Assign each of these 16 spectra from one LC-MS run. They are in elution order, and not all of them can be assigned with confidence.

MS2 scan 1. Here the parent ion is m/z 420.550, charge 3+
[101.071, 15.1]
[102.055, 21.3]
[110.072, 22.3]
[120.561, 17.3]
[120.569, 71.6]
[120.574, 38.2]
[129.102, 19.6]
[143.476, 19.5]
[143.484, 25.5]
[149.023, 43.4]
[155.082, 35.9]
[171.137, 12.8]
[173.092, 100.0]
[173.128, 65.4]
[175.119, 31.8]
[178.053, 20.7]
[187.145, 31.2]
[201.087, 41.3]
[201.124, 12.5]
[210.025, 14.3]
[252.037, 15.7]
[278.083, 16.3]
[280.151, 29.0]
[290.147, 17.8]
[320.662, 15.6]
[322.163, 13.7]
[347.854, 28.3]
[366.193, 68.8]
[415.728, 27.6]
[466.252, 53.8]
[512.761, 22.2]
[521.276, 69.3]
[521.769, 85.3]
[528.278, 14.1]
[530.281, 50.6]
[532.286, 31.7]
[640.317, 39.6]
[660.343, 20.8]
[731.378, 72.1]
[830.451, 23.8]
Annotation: 175.12: y1 +R, 290.15: y2 +N(+0.98), 532.29: y4 +NK, 660.34: y5 +Q, 731.38: y6 +A, 366.19: y6^2, 830.45: y7 +V, 415.73: y7^2, 466.25: y8^2 +T, 530.28: y9^2 +Q, 201.09: b2 +AE, 322.16: y5-17^2, 521.28: y9-18^2, 521.77: y9-17^2, 173.09: a2, 173.13: internal-TV-28, 201.12: internal-TV, 101.07: Imm-Q, 102.06: Imm-E
Likeliest peptide: AEQTVAQNKN(+0.98)R
Certainty: 0.95
Elemental formula: C50H86N18O20
Cleavages seen: 8 of 10
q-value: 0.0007
Protein: Mitotic chromosome and X-chromosome-associated protein mix-1 (mix-1, Q09591)
Taxon: Caenorhabditis elegans

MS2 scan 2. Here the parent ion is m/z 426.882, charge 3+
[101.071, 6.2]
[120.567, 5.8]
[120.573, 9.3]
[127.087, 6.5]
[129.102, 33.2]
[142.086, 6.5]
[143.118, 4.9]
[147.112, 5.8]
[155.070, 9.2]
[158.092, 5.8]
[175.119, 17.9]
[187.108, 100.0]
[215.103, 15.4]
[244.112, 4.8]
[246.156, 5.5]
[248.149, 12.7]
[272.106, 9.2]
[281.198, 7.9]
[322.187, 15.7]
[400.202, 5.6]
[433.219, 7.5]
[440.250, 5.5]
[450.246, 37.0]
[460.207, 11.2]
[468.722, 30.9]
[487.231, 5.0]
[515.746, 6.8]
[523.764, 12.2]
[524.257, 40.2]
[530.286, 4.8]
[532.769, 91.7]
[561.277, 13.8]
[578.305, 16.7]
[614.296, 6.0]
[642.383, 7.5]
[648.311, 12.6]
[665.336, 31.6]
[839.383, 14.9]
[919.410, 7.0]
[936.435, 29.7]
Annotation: none
Likeliest peptide: no reliable match

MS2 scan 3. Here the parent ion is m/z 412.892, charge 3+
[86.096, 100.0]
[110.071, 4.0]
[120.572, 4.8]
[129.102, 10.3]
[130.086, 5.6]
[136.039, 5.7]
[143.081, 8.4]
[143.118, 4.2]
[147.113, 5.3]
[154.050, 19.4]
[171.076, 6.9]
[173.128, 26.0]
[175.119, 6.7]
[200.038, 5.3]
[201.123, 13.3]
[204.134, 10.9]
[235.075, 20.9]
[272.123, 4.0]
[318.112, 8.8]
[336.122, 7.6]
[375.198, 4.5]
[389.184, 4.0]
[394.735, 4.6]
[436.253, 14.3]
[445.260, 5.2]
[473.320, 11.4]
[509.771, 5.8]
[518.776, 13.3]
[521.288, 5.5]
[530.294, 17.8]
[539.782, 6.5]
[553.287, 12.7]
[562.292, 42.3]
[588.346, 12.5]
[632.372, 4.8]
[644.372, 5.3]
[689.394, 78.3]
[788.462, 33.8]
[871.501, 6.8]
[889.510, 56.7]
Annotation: 147.11: y1 +K, 588.35: y4 +D(+57.02)RI, 689.39: y5 +T, 788.46: y6 +V, 394.74: y6^2, 889.51: y7 +T, 445.26: y7^2, 518.78: y8^2 +M(+15.99), 562.29: y9^2 +S, 375.20: y9^3, 201.12: b2 +IS, 129.10: y1-18, 130.09: y1-17, 871.50: y7-18, 436.25: y7-18^2, 509.77: y8-18^2, 530.29: y9-64^2, 553.29: y9-18^2, 173.13: a2, 235.08: internal-SM(+15.99), 318.11: internal-SM(+15.99)T-18, 336.12: internal-SM(+15.99)T, 86.10: Imm-L/I
Likeliest peptide: ISM(+15.99)TVTD(+57.02)RIK
Certainty: 0.35
Runners-up: ISM(+15.99)TVTDRIK(+57.02) 0.05
Positional isomers that this scan does not fully resolve.

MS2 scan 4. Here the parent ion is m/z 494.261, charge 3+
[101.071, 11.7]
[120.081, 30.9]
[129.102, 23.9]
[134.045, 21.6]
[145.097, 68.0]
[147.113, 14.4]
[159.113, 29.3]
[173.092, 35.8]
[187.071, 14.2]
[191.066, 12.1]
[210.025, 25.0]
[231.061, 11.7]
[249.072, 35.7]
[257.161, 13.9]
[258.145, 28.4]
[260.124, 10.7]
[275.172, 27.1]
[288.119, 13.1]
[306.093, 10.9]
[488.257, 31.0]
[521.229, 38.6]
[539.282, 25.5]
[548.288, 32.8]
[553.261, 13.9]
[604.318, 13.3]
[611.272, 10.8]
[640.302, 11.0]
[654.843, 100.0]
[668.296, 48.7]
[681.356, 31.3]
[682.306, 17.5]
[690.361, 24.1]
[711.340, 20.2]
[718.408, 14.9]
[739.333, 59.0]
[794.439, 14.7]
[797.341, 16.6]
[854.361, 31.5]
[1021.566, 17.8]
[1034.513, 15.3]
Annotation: 147.11: y1 +K, 275.17: y2 +Q, 553.26: y4 +YD, 681.36: y5 +K, 794.44: y6 +I, 1021.57: y8 +NL, 604.32: y9^2 +E(+57.02), 654.84: y10^2 +T, 690.36: y11^2 +A, 173.09: b2 +TA, 129.10: y1-18, 257.16: y2-18, 258.15: y2-17, 145.10: a2, 488.26: precursor-18^3, 260.12: internal-TE(+57.02)-28, 288.12: internal-TE(+57.02), 101.07: Imm-Q
Likeliest peptide: TATE(+57.02)NLIKYDQK
Certainty: 0.90
Elemental formula: C64H105N17O23
Cleavages seen: 9 of 11
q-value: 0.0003
Protein: Chromosome condensation protein dpy-27 (dpy-27, P48996)
Taxon: Caenorhabditis elegans

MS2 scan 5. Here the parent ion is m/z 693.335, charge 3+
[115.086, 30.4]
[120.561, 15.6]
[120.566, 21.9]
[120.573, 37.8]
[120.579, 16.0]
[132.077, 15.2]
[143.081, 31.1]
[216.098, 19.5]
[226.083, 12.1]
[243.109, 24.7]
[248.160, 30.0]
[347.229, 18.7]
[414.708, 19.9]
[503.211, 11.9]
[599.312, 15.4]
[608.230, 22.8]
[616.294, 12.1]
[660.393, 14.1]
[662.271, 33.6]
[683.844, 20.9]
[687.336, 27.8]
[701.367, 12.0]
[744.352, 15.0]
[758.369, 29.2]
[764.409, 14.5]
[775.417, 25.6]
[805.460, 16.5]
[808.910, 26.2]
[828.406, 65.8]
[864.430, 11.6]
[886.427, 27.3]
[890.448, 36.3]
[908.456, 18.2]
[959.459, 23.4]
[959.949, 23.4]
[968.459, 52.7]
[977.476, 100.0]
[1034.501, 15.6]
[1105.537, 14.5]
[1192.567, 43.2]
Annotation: 248.16: y2 +TK, 347.23: y3 +V, 660.39: y6 +EAL, 775.42: y7 +D, 890.45: y8 +D, 977.48: y9 +S, 1105.54: y10 +Q, 1192.57: y11 +S, 968.46: y17^2, 143.08: b2 +AA, 758.37: b7, 886.43: b8 +Q, 959.46: y9-18, 959.95: y17-17^2, 115.09: a2, 687.34: precursor-18^3, 216.10: internal-QS, 503.21: internal-NSK(+58.01)D
Likeliest peptide: AANSK(+58.01)DIQSQSDDEALVTK
Certainty: 0.70

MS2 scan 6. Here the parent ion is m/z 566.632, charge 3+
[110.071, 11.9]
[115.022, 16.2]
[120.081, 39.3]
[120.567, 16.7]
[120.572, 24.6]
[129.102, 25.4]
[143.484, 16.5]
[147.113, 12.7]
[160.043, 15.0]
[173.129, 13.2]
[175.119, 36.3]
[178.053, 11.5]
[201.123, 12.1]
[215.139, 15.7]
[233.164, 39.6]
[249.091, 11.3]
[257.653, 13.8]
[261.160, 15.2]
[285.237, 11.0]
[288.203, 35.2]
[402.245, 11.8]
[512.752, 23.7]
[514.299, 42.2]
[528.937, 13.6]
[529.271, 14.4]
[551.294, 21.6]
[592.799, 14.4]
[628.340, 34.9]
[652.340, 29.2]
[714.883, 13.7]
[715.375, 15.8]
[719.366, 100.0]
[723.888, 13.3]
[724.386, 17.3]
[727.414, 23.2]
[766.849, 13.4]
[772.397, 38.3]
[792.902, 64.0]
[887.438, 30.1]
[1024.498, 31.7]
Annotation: 175.12: y1 +R, 288.20: y2 +I, 514.30: y4 +PE, 257.65: y4^2, 628.34: y5 +N, 727.41: y6 +V, 887.44: y7 +C(+57.02), 1024.50: y8 +H, 512.75: y8^2, 719.37: y11^2 +DK(+57.02)I, 792.90: y12^2 +F, 528.94: y12^3, 261.16: b2 +LF, 592.80: b9^2, 233.16: a2, 551.29: internal-DK(+57.02)IH, 110.07: Imm-H, 120.08: Imm-F, 529.27: y12^3 isotope
Likeliest peptide: LFDK(+57.02)IHC(+57.02)VNPEIR
Certainty: 0.50
Runners-up: LFD(+57.02)KIHC(+57.02)VNPEIR 0.20
Positional isomers that this scan does not fully resolve.

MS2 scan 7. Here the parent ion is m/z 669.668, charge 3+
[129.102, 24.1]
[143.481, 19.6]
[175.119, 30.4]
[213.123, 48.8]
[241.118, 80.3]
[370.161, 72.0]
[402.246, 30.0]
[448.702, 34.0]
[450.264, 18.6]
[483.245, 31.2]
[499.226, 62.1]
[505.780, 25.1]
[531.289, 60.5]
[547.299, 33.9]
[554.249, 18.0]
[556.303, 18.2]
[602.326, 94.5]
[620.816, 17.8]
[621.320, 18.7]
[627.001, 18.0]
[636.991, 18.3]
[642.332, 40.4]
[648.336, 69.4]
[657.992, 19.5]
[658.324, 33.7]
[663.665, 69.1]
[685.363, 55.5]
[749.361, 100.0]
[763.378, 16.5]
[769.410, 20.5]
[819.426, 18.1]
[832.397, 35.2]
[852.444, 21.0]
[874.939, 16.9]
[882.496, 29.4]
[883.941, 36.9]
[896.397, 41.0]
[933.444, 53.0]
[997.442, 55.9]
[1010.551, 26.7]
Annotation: 175.12: y1 +R, 402.25: y3 +NI, 531.29: y4 +E, 602.33: y5 +A, 749.36: y6 +M(+15.99), 685.36: y6-64, 620.82: b11-18^2, 648.34: precursor-64^3, 663.67: precursor-18^3, 621.32: b11-18^2 isotope
Likeliest peptide: (+42.01)-VDELKGTLQTMM(+15.99)AENIR
Certainty: 0.35
Runners-up: VDELK(+42.01)GTLQTMM(+15.99)AENIR 0.05
Positional isomers that this scan does not fully resolve.

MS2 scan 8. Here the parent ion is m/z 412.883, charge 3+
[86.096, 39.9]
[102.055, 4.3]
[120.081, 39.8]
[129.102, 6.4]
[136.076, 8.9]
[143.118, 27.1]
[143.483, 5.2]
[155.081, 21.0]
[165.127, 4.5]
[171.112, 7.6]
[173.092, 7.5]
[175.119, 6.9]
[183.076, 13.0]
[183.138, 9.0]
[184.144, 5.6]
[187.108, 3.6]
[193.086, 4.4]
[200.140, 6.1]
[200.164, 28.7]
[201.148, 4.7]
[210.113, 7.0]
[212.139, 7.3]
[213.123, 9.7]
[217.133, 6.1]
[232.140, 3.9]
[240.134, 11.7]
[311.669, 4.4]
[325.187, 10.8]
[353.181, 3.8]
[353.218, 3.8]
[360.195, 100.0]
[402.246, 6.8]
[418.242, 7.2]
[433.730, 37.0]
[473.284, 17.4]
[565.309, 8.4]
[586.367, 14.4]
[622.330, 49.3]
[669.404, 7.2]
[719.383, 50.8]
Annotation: 175.12: y1 +R, 232.14: y2 +G, 418.24: y3 +K(+58.01), 565.31: y4 +F, 622.33: y5 +G, 311.67: y5^2, 719.38: y6 +P, 360.20: y6^2, 433.73: y7^2 +F, 183.08: b2-18, 353.18: b4-18, 102.06: a1, 173.09: a2, 143.12: internal-GL-28, 155.08: internal-PG, 171.11: internal-GL, 86.10: Imm-L/I, 120.08: Imm-F
Likeliest peptide: EAGLFPGFK(+58.01)GR
Certainty: 0.75

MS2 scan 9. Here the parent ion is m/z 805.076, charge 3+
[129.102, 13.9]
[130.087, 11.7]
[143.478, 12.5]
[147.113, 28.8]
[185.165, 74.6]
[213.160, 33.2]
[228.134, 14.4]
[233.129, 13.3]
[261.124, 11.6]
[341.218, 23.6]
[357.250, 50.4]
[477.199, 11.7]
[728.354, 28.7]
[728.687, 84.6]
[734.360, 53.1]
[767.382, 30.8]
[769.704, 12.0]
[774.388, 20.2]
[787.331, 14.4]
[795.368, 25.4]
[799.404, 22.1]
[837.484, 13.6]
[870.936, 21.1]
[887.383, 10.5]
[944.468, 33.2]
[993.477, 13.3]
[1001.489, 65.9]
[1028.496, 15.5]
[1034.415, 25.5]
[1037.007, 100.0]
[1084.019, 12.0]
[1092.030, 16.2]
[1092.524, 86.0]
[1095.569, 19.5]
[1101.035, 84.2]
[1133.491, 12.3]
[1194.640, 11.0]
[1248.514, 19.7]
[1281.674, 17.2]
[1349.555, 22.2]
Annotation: 147.11: y1 +K, 357.25: y3 +PL, 837.48: y7, 1095.57: y9 +EE, 1194.64: y10 +V, 1281.67: y11 +S, 870.94: y14^2 +NC(+57.02)K(+57.02), 944.47: y15^2 +F, 1001.49: y16^2 +N, 1037.01: y17^2 +A, 1101.04: y18^2 +Q, 734.36: y18^3, 767.38: y19^3 +V, 213.16: b2 +IV, 341.22: b3 +Q, 129.10: y1-18, 130.09: y1-17, 1028.50: y17-17^2, 1092.03: y18-18^2, 1092.52: y18-17^2, 185.17: a2, 799.40: precursor-17^3, 228.13: internal-VQ
Likeliest peptide: IVQANFNC(+57.02)K(+57.02)SVEEHETLPLK
Certainty: 0.75

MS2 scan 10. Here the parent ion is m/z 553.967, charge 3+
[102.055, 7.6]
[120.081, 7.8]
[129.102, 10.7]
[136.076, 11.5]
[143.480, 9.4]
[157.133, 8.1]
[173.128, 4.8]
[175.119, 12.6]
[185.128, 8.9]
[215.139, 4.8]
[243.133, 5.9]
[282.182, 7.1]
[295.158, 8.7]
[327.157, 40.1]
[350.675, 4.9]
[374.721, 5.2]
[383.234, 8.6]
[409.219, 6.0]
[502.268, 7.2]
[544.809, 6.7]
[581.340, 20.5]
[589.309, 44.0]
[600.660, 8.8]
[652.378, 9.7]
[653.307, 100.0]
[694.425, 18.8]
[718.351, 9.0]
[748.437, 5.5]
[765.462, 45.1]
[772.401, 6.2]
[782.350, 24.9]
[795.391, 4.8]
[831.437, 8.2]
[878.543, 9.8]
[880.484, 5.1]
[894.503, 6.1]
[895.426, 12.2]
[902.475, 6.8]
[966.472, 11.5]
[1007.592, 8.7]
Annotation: 175.12: y1 +R, 409.22: y3 +YA, 653.31: y5 +PM(+15.99), 327.16: y5^2, 782.35: y6 +E, 895.43: y7 +L, 966.47: y8 +A, 581.34: b6, 694.43: b7 +I, 765.46: b8 +A, 383.23: b8^2, 878.54: b9 +L, 1007.59: b10 +E, 589.31: y5-64, 295.16: y5-64^2, 718.35: y6-64, 831.44: y7-64, 902.48: y8-64, 748.44: b8-17, 374.72: b8-17^2, 157.13: internal-AL-28, 185.13: internal-AL, 215.14: internal-LE-28, 243.13: internal-LE, 282.18: internal-PAL, 102.06: Imm-E, 136.08: Imm-Y
Likeliest peptide: GNKPALIALEPM(+15.99)YAR
Certainty: 0.98
Elemental formula: C74H122N20O21S
Cleavages seen: 7 of 14
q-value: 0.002
Protein: Mitotic chromosome and X-chromosome-associated protein mix-1 (mix-1, Q09591)
Taxon: Caenorhabditis elegans
Specificity: one end was not made by the enzyme

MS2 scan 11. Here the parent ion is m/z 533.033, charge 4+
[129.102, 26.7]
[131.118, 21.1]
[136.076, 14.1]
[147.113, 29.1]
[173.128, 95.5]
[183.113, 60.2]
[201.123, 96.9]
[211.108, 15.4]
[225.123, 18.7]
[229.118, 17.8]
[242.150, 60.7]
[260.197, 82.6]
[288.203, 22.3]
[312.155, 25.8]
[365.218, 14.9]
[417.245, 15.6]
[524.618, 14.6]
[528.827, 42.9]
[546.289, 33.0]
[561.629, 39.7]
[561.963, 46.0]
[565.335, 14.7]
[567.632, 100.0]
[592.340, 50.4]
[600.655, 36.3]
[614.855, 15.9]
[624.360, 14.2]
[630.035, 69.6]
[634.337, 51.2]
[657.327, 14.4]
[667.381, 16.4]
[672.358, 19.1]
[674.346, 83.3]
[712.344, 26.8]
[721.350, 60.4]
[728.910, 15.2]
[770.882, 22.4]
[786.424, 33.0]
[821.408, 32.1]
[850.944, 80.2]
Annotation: 147.11: y1 +K, 260.20: y2 +L, 614.86: y10^2, 728.91: y12^2 +LD, 786.42: y13^2 +D, 524.62: y13^3, 850.94: y14^2 +E, 567.63: y14^3, 600.66: y15^3 +V, 634.34: y16^3 +T, 229.12: b2 +EV, 129.10: y1-18, 211.11: b2-18, 312.16: b3-18, 201.12: a2, 242.15: internal-QI
Likeliest peptide: EVTVEDLDEK(+57.02)RAQIADLK
Certainty: 0.40
Runners-up: EVTVEDLDE(+57.02)KRAQIADLK 0.15; EVTVEDLDEKRAQIAD(+57.02)LK 0.15
Positional isomers that this scan does not fully resolve.

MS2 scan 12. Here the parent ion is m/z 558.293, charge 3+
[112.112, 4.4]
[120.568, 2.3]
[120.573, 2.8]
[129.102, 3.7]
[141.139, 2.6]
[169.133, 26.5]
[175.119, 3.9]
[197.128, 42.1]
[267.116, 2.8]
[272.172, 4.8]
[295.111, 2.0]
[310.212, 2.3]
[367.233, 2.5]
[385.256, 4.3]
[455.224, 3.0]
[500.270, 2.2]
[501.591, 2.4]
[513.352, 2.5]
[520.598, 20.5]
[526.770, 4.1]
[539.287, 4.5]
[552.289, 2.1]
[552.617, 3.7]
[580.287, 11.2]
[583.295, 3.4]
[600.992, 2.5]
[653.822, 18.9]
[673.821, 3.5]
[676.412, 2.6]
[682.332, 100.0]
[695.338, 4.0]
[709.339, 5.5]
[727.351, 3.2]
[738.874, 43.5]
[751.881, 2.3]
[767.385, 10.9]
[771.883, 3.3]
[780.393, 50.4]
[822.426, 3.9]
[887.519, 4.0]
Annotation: 175.12: y1 +R, 272.17: y2 +P, 385.26: y3 +L, 513.35: y4 +K, 695.34: y12^2, 500.27: b5, 552.29: precursor-18^3, 552.62: precursor-17^3
Likeliest peptide: VLAESSSSNPM(+57.02)KLPR
Certainty: 0.15
Runners-up: (+57.02)-VLAESSSSNPMKLPR 0.10; VLAE(+57.02)SSSSNPMKLPR 0.10
Positional isomers that this scan does not fully resolve.

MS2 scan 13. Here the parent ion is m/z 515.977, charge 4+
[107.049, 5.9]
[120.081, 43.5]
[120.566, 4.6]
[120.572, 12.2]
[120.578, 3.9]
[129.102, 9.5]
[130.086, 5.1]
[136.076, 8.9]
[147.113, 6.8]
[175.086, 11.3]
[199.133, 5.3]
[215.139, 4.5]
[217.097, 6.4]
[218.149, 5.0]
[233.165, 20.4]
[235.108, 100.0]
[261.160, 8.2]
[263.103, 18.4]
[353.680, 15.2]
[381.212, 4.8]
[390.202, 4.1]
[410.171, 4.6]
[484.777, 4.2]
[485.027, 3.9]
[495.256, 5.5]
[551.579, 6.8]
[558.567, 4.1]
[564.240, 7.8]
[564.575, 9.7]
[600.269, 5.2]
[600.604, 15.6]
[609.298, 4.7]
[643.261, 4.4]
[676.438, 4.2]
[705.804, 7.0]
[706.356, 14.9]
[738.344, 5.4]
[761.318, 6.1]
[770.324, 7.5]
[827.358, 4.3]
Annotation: 147.11: y1 +K, 218.15: y2 +A, 381.21: y3 +Y, 495.26: y4 +N, 738.34: y6 +NE, 600.27: y14^3, 263.10: b2 +DF, 410.17: b3 +F, 129.10: y1-18, 130.09: y1-17, 235.11: a2, 233.17: internal-FI-28, 261.16: internal-FI, 120.08: Imm-F, 136.08: Imm-Y
Likeliest peptide: DFFIEYLKDVNENYAK and an iron(III) ion in place of three protons (+52.911 Da), position not fixed by the fragments
Certainty: 0.40

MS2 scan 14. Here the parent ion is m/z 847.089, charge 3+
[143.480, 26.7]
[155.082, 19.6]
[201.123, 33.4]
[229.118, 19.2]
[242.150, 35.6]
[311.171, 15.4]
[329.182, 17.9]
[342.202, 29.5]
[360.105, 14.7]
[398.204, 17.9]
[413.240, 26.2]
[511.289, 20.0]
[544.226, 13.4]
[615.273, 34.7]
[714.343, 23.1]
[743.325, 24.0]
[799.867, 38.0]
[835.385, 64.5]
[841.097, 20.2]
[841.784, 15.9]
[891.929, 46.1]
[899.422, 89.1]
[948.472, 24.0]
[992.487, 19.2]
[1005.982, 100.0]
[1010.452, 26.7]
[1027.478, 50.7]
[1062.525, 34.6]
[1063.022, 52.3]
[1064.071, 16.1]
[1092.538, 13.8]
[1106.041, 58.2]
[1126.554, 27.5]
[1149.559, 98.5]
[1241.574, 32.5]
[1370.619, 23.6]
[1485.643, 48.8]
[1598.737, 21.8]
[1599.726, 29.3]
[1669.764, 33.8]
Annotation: 615.27: y5, 714.34: y6 +V, 899.42: y8 +GQ, 1027.48: y9 +Q, 1126.55: y10 +V, 1241.57: y11 +D, 1370.62: y12 +E, 1485.64: y13 +D, 743.33: y13^2, 1598.74: y14 +L, 799.87: y14^2, 1669.76: y15 +A, 835.39: y15^2, 891.93: y16^2 +L, 948.47: y17^2 +L, 1005.98: y18^2 +D, 1062.53: y19^2 +I, 1106.04: y20^2 +S, 1149.56: y21^2 +S, 242.15: b3 +AGL, 329.18: b4 +S, 1010.45: y9-17, 311.17: b4-18, 398.20: b5-18, 511.29: b6-18, 201.12: internal-LS, 229.12: internal-ID, 342.20: internal-IDL, 360.11: internal-DED, 413.24: internal-DLLA, 1063.02: y19^2 isotope
Likeliest peptide: AGLSSIDLLALDEDVQGQVSES(+27.99)HK
Certainty: 0.45
Runners-up: AGLSSIDLLALDEDVQGQVS(+27.99)ESHK 0.45
Positional isomers that this scan does not fully resolve.
Protein: Zinc finger protein sdc-3 (sdc-3, P34706)
Taxon: Caenorhabditis elegans

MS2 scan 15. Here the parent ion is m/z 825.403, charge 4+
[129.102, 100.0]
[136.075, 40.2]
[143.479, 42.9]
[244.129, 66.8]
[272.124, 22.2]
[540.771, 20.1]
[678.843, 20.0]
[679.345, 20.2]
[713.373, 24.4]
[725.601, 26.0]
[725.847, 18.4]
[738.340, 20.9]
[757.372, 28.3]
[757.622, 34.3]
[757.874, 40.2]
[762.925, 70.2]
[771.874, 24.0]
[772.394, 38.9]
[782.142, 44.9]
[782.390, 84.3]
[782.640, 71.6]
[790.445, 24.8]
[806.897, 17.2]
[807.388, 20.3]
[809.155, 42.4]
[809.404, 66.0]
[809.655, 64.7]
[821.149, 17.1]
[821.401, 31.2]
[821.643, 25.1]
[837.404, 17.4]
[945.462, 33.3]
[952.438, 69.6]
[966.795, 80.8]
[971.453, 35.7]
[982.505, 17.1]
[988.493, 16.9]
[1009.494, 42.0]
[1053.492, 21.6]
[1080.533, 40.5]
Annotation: 738.34: y6, 837.40: y7 +V, 952.44: y8 +D, 1080.53: y9 +K, 540.77: y9^2, 678.84: y11^2 +YL, 966.80: y23^3, 771.87: y24^4 +K(+58.01), 1053.49: b16^2, 821.40: b19^3 +LKD, 129.10: y1-18, 809.40: precursor-64^4, 821.15: precursor-17^4, 136.08: Imm-Y, 679.35: y11^2 isotope, 809.66: precursor-64^4 isotope
Likeliest peptide: DVK(+58.01)PM(+15.99)SQQFRDFFIEYLKDVNENYAK
Certainty: 0.30

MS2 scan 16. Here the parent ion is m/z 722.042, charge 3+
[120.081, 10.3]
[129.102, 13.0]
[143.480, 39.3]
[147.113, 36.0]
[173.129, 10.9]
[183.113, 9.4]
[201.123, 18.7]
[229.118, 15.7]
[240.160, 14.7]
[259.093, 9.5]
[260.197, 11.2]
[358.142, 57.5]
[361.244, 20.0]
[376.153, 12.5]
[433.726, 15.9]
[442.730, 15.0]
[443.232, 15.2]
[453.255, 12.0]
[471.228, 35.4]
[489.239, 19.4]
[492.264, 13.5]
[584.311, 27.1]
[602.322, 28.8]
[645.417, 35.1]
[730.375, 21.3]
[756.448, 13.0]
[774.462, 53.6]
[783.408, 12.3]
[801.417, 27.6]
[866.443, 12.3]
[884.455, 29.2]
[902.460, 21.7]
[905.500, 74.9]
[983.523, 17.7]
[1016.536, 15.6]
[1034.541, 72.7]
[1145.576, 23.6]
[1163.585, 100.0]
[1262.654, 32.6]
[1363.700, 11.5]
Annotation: 147.11: y1 +K, 645.42: y5, 774.46: y6 +E, 905.50: y7 +M, 453.26: y7^2, 1034.54: y8 +E, 1163.59: y9 +E, 1262.65: y10 +V, 1363.70: y11 +T, 229.12: b2 +EV, 376.15: b3 +M(+15.99), 489.24: b4 +L, 602.32: b5 +L, 730.38: b6 +Q, 801.42: b7 +A, 902.46: b8 +T, 129.10: y1-18, 756.45: y6-18, 1016.54: y8-18, 1145.58: y9-18, 358.14: b3-18, 471.23: b4-18, 584.31: b5-18, 783.41: b7-18, 884.46: b8-18, 983.52: b9-18, 201.12: a2
Likeliest peptide: EVM(+15.99)LLQATVEEMEKT(+27.99)IKK
Certainty: 0.55
Runners-up: EVM(+15.99)LLQATVEEMEK(+27.99)TIKK 0.20; EVM(+15.99)LLQATVEEMEKTIK(+27.99)K 0.15
Positional isomers that this scan does not fully resolve.
Protein: Mitotic chromosome and X-chromosome-associated protein mix-1 (mix-1, Q09591)
Taxon: Caenorhabditis elegans

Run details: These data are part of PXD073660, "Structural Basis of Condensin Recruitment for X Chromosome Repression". The sample was obtained from Caenorhabditis elegans. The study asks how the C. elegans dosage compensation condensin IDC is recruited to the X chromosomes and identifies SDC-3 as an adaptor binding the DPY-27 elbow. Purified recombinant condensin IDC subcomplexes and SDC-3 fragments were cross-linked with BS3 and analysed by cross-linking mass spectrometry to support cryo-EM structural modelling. Sample conditions: treatment: BS3 cross-linking; dose: 0.5 mM BS3; extract: in-gel trypsin digest of cross-linked bands. Cleaved with trypsin. Spectrometer: Orbitrap Ascend.